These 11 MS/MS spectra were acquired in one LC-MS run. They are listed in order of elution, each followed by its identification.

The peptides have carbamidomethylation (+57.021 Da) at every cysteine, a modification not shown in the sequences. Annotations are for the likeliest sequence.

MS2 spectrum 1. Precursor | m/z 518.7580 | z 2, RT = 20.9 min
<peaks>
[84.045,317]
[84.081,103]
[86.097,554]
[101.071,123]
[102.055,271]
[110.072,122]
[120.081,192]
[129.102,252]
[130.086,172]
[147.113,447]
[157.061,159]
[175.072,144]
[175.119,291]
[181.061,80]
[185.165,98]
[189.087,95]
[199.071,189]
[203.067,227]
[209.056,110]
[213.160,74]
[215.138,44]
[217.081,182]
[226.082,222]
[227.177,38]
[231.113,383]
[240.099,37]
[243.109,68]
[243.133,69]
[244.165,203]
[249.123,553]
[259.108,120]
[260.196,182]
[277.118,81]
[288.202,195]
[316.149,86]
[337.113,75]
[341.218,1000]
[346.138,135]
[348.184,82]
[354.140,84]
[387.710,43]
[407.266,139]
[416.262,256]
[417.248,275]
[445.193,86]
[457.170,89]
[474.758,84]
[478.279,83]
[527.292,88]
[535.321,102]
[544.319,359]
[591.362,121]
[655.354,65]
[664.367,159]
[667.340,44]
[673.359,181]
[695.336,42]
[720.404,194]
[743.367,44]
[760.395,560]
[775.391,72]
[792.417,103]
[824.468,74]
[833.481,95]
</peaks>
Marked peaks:
760.395	y(6)
86.097	immonium L/I
249.123	a(2)
544.319	y(4)
84.045	immonium E-18
175.119	y(1)
102.055	a(1)
416.262	y(3)
288.202	y(2)
120.081	immonium F
673.359	y(5)
346.138	b(3)-18
101.071	immonium Q
259.108	b(2)-18
527.292	y(4)-17
277.118	b(2)
655.354	y(5)-18
743.367	y(6)-17
Putative peptide: EFSEQQLR, 0.99
Calculated mass: 1035.4985 Da
Error: +2.8 ppm
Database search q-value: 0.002

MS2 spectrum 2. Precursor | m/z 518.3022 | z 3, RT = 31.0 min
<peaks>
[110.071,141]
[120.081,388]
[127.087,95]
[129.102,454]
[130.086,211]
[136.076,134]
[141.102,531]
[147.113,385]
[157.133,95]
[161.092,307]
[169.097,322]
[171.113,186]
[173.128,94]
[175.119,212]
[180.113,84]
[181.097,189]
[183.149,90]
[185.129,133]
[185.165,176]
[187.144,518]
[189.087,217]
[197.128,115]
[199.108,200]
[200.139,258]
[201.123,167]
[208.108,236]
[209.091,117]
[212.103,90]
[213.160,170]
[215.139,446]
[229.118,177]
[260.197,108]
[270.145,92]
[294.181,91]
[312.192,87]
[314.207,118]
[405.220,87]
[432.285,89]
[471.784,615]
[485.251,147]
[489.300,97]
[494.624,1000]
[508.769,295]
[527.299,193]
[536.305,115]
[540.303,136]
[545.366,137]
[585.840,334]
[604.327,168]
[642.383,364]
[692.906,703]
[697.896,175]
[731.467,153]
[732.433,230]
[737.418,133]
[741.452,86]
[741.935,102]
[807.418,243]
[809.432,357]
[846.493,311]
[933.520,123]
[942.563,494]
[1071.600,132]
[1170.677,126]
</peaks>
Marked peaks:
494.624	y(13)(3+)
692.906	y(12)(2+)
471.784	y(8)(2+)
141.102	a(2)
942.563	y(8)
129.102	y(1)-18
147.113	y(1)
642.383	y(11)(2+)
585.840	y(10)(2+)
169.097	b(2)
130.086	y(1)-17
527.299	y(9)-18(2+)
604.327	y(5)
540.303	PTIVE internal
1071.600	y(9)
1170.677	y(10)
314.207	TIV internal
536.305	y(9)(2+)
260.197	y(2)
489.300	y(4)
270.145	b(3)
294.181	PTI-18 internal
312.192	PTI internal
Putative peptide: APTIVEPLKDQTIK, 0.99
Calculated mass: 1551.8872 Da
Error: -1.6 ppm
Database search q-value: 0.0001
Probably mixed in: TSDSVLSVVK (2+), giving b(2) 189.087, y(5) 545.366, y(7) 731.467, y(8) 846.493, y(9) 933.520

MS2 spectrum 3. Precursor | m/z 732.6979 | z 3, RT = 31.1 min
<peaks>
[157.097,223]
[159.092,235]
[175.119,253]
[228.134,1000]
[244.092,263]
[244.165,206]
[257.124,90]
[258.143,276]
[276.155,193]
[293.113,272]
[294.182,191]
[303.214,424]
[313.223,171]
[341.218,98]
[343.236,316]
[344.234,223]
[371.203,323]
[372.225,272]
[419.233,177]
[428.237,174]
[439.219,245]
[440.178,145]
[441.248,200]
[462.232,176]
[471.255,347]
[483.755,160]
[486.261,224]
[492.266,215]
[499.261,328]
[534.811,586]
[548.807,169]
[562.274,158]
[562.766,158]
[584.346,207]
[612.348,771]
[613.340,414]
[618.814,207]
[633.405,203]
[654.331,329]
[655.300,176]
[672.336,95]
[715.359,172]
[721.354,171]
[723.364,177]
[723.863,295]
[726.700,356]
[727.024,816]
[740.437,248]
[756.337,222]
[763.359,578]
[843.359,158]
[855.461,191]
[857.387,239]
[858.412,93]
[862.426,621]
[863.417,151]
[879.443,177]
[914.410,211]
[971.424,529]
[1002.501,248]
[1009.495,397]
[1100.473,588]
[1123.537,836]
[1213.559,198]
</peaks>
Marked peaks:
727.024	p-17(3+)
612.348	b(5)
1100.473	y(9)
971.424	y(8)
613.340	b(10)(2+)
726.700	p-18(3+)
499.261	b(4)
371.203	b(3)
258.143	y(2)-18
740.437	b(6)
439.219	y(3)
857.387	y(7)
756.337	y(6)
492.266	b(8)(2+)
584.346	a(5)
1213.559	y(10)
276.155	y(2)
855.461	b(7)
419.233	b(7)-18(2+)
879.443	b(15)(2+)
655.300	y(5)
428.237	b(7)(2+)
548.807	b(9)(2+)
483.755	b(8)-17(2+)
Putative peptide: RVDQIKDQIENTTSEYEK, 0.99
Calculated mass: 2195.0706 Da
Error: +0.6 ppm
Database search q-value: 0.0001

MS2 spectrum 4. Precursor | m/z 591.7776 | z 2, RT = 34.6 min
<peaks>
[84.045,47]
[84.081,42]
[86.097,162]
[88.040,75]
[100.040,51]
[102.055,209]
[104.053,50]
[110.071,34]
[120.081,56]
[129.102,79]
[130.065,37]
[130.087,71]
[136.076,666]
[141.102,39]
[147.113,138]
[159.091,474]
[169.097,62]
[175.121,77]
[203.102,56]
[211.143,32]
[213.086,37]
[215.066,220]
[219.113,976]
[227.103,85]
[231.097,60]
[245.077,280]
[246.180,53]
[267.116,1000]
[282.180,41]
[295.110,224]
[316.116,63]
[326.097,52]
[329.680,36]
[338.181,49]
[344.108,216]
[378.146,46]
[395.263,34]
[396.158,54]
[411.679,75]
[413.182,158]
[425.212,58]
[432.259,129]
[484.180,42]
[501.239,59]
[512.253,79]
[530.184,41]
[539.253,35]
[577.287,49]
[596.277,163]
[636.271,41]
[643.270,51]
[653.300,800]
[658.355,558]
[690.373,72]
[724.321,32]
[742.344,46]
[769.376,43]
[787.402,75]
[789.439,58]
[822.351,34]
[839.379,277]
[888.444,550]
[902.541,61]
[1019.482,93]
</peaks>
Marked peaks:
267.116	a(2)
136.076	immonium Y
658.355	y(5)
888.444	y(7)
159.091	immonium W
295.110	b(2)
102.055	immonium E
413.182	PEW internal
147.113	y(1)
432.259	y(3)
1019.482	y(8)
227.103	EP internal
512.253	PEWV internal
129.102	y(1)-18
787.402	y(6)
130.087	y(1)-17
231.097	TE internal
501.239	y(8)-18(2+)
203.102	TE-28 internal
396.158	b(3)
246.180	y(2)
104.053	immonium M
84.045	immonium E-18
378.146	b(3)-18
84.081	immonium K-17
213.086	TE-18 internal
329.680	y(5)(2+)
Putative peptide: YMTEPEWVK, 0.99
Calculated mass: 1181.5427 Da
Error: -1.7 ppm
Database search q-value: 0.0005

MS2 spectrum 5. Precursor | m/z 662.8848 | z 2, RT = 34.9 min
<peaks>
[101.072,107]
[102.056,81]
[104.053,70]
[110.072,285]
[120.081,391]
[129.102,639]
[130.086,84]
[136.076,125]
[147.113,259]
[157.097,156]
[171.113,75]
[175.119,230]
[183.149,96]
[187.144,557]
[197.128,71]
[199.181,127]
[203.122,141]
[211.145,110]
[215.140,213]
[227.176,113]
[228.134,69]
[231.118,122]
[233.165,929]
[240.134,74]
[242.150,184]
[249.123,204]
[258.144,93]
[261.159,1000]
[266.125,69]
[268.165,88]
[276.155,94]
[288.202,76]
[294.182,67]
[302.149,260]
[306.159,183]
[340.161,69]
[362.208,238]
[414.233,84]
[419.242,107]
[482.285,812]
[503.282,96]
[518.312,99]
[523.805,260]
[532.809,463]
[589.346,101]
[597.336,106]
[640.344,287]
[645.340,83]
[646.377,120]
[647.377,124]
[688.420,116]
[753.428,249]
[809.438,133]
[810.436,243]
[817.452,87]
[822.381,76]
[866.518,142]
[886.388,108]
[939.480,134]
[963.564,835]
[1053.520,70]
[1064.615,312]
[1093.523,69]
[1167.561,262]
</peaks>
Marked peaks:
261.159	b(2)
233.165	a(2)
963.564	y(8)
482.285	y(8)(2+)
129.102	y(1)-18
532.809	y(9)(2+)
120.081	immonium F
1064.615	y(9)
640.344	y(5)
110.072	immonium H
523.805	y(9)-18(2+)
147.113	y(1)
753.428	y(6)
362.208	b(3)
249.123	FT internal
866.518	y(7)
199.181	LL-28 internal
227.176	LL internal
211.145	PL internal
101.072	immonium Q
597.336	y(10)-18(2+)
589.346	PLLHQ internal
183.149	PL-28 internal
503.282	y(4)
276.155	y(2)
258.144	y(2)-18
130.086	y(1)-17
102.056	immonium E
266.125	HQ internal
228.134	QV internal
Putative peptide: IFTPLLHQVEK, 0.99
Calculated mass: 1323.7551 Da
Error: -0.0 ppm
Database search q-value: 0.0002

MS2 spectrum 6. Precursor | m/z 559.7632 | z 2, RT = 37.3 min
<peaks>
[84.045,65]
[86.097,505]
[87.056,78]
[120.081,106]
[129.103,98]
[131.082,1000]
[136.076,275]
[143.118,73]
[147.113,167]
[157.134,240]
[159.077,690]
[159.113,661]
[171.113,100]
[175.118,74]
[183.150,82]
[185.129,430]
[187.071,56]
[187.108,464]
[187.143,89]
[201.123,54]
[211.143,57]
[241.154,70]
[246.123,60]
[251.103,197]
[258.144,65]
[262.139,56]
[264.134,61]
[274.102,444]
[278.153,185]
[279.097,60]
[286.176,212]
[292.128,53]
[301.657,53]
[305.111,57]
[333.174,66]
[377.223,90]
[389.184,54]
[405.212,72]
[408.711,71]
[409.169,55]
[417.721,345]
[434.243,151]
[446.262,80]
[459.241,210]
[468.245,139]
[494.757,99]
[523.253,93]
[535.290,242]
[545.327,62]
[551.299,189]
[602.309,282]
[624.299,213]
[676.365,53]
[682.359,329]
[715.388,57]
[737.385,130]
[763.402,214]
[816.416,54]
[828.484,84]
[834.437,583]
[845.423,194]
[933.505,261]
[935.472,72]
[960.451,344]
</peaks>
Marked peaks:
131.082	a(2)
159.077	b(2)
274.102	b(3)
960.451	y(8)
682.359	y(6)
136.076	immonium Y
535.290	y(5)
845.423	y(7)
278.153	y(2)
147.113	y(1)
434.243	y(4)
120.081	immonium F
129.103	y(1)-18
377.223	y(3)
405.212	FTGV internal
333.174	y(6)-17(2+)
258.144	TGV internal
389.184	TGVM internal
Putative peptide: SADYFTGVMK, 0.99
Calculated mass: 1117.5114 Da
Error: +0.4 ppm
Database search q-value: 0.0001
Probably mixed in: LATPLTFNDK (2+), giving b(2) 185.129, y(2) 262.139, b(3) 286.176, y(4) 523.253, y(5) 624.299, y(6) 737.385, y(7) 834.437

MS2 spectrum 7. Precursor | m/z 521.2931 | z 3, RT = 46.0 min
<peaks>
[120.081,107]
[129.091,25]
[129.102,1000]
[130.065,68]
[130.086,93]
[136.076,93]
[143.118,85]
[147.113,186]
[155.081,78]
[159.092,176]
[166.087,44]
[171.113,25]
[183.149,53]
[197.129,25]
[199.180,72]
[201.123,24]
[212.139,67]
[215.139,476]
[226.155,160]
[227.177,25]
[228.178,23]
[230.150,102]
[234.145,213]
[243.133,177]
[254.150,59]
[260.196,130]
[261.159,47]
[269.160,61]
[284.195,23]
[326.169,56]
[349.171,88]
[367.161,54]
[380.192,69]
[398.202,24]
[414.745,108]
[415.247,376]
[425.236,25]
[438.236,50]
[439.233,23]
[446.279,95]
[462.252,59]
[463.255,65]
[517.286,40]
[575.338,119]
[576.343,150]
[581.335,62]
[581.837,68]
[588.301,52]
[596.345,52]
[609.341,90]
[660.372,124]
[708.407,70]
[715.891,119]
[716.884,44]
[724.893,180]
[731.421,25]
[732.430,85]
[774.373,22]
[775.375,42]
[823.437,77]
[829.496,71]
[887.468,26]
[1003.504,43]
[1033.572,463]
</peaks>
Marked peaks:
129.102	y(1)-18
215.139	a(2)
1033.572	y(8)
147.113	y(1)
724.893	y(12)(2+)
243.133	b(2)
159.092	immonium W
260.196	y(2)
660.372	y(11)(2+)
715.891	y(12)-18(2+)
446.279	y(3)
130.086	y(1)-17
136.076	immonium Y
609.341	y(4)
823.437	y(6)
708.407	y(5)
581.837	y(9)(2+) iso1
581.335	y(9)(2+)
326.169	PID internal
588.301	PIDVY internal
517.286	y(8)(2+)
425.236	PIDV internal
Putative peptide: IEGTKPIDVYWLK, 0.99
Calculated mass: 1560.8552 Da
Error: +1.5 ppm
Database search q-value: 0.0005

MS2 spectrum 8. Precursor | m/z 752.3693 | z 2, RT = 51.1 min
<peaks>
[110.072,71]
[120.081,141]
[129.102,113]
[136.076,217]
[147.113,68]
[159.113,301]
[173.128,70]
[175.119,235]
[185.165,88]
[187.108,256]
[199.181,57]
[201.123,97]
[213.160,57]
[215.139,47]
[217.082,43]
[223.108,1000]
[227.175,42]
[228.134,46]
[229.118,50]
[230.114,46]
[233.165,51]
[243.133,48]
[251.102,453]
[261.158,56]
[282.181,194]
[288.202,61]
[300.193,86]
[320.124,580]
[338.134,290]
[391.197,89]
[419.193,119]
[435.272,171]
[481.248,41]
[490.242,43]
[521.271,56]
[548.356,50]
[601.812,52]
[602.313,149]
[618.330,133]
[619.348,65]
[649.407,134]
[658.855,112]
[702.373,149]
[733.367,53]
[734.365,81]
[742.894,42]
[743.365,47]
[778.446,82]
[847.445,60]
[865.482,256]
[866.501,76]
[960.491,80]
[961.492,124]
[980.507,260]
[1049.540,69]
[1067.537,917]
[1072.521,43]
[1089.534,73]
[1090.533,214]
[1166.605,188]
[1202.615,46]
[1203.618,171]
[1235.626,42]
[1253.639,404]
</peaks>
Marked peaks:
223.108	a(2)
1067.537	y(9)
320.124	b(3)-18
251.102	b(2)
1253.639	y(11)
159.113	SV-28 internal
338.134	b(3)
980.507	y(8)
865.482	y(7)
187.108	SV internal
175.119	y(1)
136.076	immonium Y
1166.605	y(10)
435.272	y(3)
120.081	immonium F
649.407	y(5)
419.193	b(4)-18
778.446	y(6)
288.202	y(2)
261.158	IF internal
233.165	IF-28 internal
548.356	y(4)
215.139	TI internal
743.365	p-18(2+)
217.082	SE internal
1235.626	y(11)-18
Putative peptide: SYSVSDSETIFLR, 0.99
Calculated mass: 1502.7253 Da
Error: -0.8 ppm
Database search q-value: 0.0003

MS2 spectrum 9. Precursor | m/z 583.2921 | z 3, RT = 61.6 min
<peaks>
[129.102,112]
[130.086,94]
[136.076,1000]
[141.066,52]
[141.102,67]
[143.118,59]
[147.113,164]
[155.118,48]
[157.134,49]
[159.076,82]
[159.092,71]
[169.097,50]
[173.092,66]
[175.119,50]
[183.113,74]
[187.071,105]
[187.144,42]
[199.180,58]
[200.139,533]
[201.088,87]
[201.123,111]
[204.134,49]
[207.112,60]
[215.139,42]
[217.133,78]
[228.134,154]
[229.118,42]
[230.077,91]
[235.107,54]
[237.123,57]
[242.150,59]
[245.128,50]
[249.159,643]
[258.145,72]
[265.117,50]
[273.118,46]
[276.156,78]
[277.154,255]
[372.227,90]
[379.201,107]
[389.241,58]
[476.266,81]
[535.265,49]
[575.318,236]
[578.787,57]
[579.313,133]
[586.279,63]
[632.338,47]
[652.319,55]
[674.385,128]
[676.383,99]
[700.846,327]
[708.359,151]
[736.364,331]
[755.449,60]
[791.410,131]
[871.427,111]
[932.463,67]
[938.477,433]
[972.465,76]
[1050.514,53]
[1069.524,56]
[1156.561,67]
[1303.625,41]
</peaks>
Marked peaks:
136.076	immonium Y
249.159	a(2)
736.364	y(12)(2+)
700.846	y(11)(2+)
277.154	b(2)
575.318	y(4)
147.113	y(1)
129.102	y(1)-18
201.123	DL-28 internal
130.086	y(1)-17
217.133	PF-28 internal
276.156	y(2)
258.145	y(2)-18
159.092	immonium W
1156.561	y(9)
932.463	y(7)
141.102	AP-28 internal
207.112	FS-28 internal
389.241	y(3)
578.787	y(9)(2+)
1069.524	y(8)
652.319	y(10)(2+)
235.107	FS internal
169.097	AP internal
245.128	PF internal
535.265	y(8)(2+)
229.118	DL internal
1303.625	y(10)
Putative peptide: YLAPFSHDLEWLEK, 0.99
Calculated mass: 1746.8617 Da
Error: -4.1 ppm
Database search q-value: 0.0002

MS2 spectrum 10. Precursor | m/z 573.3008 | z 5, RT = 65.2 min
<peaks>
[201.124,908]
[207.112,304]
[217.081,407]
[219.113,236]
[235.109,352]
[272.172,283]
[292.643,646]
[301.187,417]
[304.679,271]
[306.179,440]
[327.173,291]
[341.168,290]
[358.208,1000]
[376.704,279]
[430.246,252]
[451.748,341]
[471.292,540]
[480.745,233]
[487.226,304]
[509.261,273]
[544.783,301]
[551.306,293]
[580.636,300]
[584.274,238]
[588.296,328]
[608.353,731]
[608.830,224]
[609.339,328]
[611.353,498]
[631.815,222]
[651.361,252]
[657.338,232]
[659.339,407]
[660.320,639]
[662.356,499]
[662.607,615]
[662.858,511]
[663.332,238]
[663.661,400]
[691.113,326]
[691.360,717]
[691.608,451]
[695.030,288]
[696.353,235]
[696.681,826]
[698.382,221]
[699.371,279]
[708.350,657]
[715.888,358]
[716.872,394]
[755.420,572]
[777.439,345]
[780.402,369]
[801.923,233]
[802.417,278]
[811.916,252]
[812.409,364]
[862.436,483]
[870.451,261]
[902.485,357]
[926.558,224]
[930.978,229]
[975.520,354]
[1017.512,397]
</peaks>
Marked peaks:
358.208	y(4)
608.353	y(6)
708.350	y(14)-17(2+)
292.643	b(5)(2+)
660.320	y(13)(2+)
755.420	y(7)
471.292	y(5)
301.187	y(3)
217.081	b(2)
659.339	b(12)(2+)
1017.512	y(9)
716.872	y(14)(2+)
780.402	b(7)
715.888	b(13)(2+)
902.485	y(8)
975.520	b(9)-17
235.109	b(4)-18(2+)
451.748	y(8)(2+)
588.296	y(11)(2+)
487.226	b(4)
544.783	y(10)(2+)
580.636	y(17)(3+)
341.168	b(6)(2+)
695.030	y(20)(3+)
509.261	y(9)(2+)
304.679	y(6)(2+)
870.451	y(17)(2+)
584.274	b(5)
801.923	y(16)(2+)
657.338	y(19)(3+)
631.815	y(12)(2+)
Putative peptide: TDNRPPVLVMHGLLGSSADFFHIGPGK, 0.99
Calculated mass: 2861.4647 Da
Error: +1.0 ppm
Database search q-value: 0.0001

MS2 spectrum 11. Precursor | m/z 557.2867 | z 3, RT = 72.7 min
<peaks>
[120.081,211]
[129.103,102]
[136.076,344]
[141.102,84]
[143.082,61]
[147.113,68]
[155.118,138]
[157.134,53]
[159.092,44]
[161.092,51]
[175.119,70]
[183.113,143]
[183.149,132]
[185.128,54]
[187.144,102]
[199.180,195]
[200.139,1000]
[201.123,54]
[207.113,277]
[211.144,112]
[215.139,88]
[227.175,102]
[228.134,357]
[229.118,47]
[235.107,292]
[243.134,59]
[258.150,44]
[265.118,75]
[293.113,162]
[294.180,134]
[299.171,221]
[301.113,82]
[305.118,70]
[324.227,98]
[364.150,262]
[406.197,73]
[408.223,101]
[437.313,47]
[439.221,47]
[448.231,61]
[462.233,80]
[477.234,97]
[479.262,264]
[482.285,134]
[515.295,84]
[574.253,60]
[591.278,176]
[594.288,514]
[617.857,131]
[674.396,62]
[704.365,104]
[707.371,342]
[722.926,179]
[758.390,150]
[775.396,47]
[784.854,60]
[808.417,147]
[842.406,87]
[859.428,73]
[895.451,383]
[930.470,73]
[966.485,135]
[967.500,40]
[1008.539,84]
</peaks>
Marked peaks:
200.139	a(2)
594.288	y(5)
895.451	y(8)
228.134	b(2)
136.076	immonium Y
707.371	y(6)
235.107	AY internal
207.113	AY-28 internal
479.262	y(4)
364.150	AYE internal
299.171	b(3)
120.081	immonium F
591.278	b(5)
293.113	YE internal
808.417	y(7)
966.485	y(9)
294.180	y(2)
704.365	b(6)
129.103	y(1)-18
187.144	TL-28 internal
408.223	y(3)
477.234	IAYE internal
215.139	TL internal
301.113	DAN internal
462.233	b(4)
265.118	YE-28 internal
406.197	YEL internal
147.113	y(1)
448.231	y(8)(2+)
574.253	b(5)-17
243.134	EL internal
201.123	LD-28 internal
185.128	IA internal
157.134	IA-28 internal
439.221	y(8)-18(2+)
229.118	LD internal
775.396	b(7)
Putative peptide: NIAYELASTLDANFK, 0.99
Calculated mass: 1668.8359 Da
Error: +1.4 ppm
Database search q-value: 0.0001

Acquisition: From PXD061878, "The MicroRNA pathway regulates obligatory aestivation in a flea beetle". Derived from Psylliodes chrysocephalus. Sample conditions: material: whole body, adult females (pool of 4). Enzymatic digestion was performed using trypsin. Acquisition details: instrument Q Exactive, fragmentation HCD.